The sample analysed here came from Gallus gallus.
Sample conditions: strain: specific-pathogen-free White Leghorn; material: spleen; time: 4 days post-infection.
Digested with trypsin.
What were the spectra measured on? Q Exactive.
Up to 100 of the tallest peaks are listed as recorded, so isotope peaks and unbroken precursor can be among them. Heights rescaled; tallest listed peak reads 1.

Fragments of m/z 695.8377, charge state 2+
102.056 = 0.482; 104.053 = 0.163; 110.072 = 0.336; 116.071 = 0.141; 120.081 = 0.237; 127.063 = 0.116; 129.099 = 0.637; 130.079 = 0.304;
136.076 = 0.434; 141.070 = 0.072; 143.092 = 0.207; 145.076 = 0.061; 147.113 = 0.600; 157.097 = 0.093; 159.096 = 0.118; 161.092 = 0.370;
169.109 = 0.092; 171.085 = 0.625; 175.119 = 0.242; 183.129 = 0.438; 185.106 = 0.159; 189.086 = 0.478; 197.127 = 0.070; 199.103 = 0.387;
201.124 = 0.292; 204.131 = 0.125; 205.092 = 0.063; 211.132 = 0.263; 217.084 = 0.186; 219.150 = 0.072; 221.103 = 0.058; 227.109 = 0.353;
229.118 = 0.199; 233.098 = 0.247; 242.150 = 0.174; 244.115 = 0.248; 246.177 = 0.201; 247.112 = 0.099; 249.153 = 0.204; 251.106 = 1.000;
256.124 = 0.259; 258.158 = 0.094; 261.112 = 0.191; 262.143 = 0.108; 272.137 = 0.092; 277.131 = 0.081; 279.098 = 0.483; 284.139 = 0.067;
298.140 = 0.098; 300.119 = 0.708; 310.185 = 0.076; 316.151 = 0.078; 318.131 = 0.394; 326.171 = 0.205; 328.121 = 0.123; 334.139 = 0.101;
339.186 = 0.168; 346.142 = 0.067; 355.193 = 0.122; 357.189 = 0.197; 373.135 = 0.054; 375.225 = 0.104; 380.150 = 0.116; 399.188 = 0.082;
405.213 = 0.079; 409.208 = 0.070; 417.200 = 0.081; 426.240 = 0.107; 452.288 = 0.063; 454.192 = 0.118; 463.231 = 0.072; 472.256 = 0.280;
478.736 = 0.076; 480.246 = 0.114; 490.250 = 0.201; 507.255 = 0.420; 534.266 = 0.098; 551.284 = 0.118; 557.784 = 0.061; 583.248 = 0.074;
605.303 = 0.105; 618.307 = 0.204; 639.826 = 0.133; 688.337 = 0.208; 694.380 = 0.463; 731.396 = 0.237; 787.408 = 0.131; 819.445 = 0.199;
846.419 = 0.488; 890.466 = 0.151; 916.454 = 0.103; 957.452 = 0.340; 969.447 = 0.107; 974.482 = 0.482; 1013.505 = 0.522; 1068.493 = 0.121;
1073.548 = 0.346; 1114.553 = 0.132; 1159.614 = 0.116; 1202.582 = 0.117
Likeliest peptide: TSEVQDLQDEVK 99%
Elemental formula: C57H95N15O25 | Share of listed intensity explained: 30% | Cleavages seen: 10 of 11 | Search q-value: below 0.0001
Ion assignments:
* 300.119 = b3-H2O
* 147.113 = y1
* 846.419 = y7
* 974.482 = y8
* 102.056 = imm(E)
* 189.086 = b2
* 318.131 = b3
* 161.092 = a2
* 1073.548 = y9
* 957.452 = y8-NH3
* 731.396 = y6
* 618.307 = y5
* 490.250 = y4
* 246.177 = y2
* 357.189 = y6-H2O++
* 1202.582 = y10
* 375.225 = y3
* 298.140 = internal SEV-H2O
* 399.188 = b4-H2O
* 417.200 = b4
* 316.151 = internal SEV
* 478.736 = y8-H2O++
* 373.135 = internal QDE